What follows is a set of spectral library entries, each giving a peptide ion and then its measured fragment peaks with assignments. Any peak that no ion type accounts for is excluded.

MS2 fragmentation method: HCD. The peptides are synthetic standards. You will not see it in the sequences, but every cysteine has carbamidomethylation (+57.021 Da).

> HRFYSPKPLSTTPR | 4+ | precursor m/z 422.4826
110.072	65	imm(H)
120.081	100	imm(F)
136.076	28	imm(Y)
158.092	11	y1-NH3+
171.113	20	TP-CO internal
173.129	12	LS-CO internal
175.119	53	y1+
183.149	28	PL-CO internal
199.107	18	TP internal
201.124	10	LS internal
211.144	9	PL internal
226.155	29	PK internal
255.145	44	y2-NH3+
272.172	52	y2+
277.142	14	b2-NH3+
294.167	17	b2+
302.653	12	b4++
337.162	13	b5-H2O++
338.515	9	b8+++
338.851	9	b8+++ isotope
346.169	27	b5++
373.220	14	y3+
394.696	12	b6++
441.234	9	b3+
474.266	22	y4+
561.300	63	y5+
604.303	17	b4+
663.336	13	a5+
673.319	35	b5-H2O+
691.329	30	b5+
771.444	15	y7+
How sure: 0.99

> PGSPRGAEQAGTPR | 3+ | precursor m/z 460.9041
112.087	3	imm(R-NH3)
127.087	8	a2+
155.082	16	b2+
158.092	3	y1-NH3+
175.119	9	y1+
242.114	5	b3+
255.145	28	y2-NH3+
272.172	13	y2+
306.166	3	y6-H2O++
312.166	2	b7++
373.220	3	y3+
376.689	4	b8++
398.214	3	GSPR internal
412.230	6	y4-H2O+
430.241	20	y4+
440.718	3	b9++
483.269	3	y5-H2O+
501.278	24	y5+
511.261	3	PRGAE internal
513.259	3	y10-NH3++
561.294	3	y11-H2O++
561.787	12	y11-NH3++
570.300	19	y11++
595.331	4	a7+
604.811	3	y12-H2O++
612.310	10	y6-NH3+
613.815	19	y12++
623.322	3	b7+
629.337	10	y6+
633.322	24	y13-H2O++
633.817	32	y13-NH3++
642.327	100	y13++
724.374	7	a8+
752.369	13	b8+
758.377	3	y7+
868.421	2	y9-H2O+
880.426	3	b9+
886.437	13	y9+
1025.514	3	y10-NH3+
How sure: 0.99

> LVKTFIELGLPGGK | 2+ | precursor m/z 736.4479
120.081	4	imm(F)
129.102	66	y1-H2O+
130.087	2	y1-NH3+
147.113	5	y1+
155.082	2	PG internal
185.165	17	a2+
186.124	4	y2-H2O+
204.134	9	y2+
212.103	4	PGG internal
212.139	2	KT-H2O internal
213.159	4	b2+
215.139	6	IE-CO internal
221.128	2	TF-CO internal
228.170	5	VK internal
230.151	3	KT internal
243.134	4	IE internal
249.123	5	TF internal
261.156	14	y3+
300.155	3	ELG internal
340.198	7	y4-H2O+
358.209	100	y4+
362.208	3	TFI internal
390.203	3	FIE internal
413.240	3	IELG internal
424.292	3	b4-H2O+
442.302	5	b4+
471.294	6	y5+
491.246	3	TFIE internal
528.314	9	y6+
571.357	2	b5-H2O+
630.370	2	y12++
641.399	7	y7+
770.438	6	y8+
883.524	5	y9+
1030.596	5	y10+
1131.638	5	y11+
1259.730	2	y12+
How sure: 0.99

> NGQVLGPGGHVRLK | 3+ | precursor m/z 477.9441
110.071	3	imm(H)
129.103	11	y1-H2O+
144.077	5	a2+
147.113	6	y1+
172.072	13	b2+
185.165	6	VL-CO internal
186.087	9	GQ internal
200.139	3	y3-NH3++
213.160	3	VL internal
282.120	4	b3-H2O+
283.104	19	b3-NH3+
300.130	20	b3+
382.171	4	b4-NH3+
383.739	4	y7++
399.201	4	b4+
416.298	6	y3+
432.264	50	y8++
452.267	6	y9-NH3++
460.775	100	y9++
515.367	6	y4+
517.317	58	y10++
566.852	30	y11++
622.371	10	y12-NH3++
652.427	5	y5+
659.395	5	y13++
709.450	5	y6+
766.469	11	y7+
863.524	10	y8+
920.543	18	y9+
1033.626	5	y10+
How sure: 0.99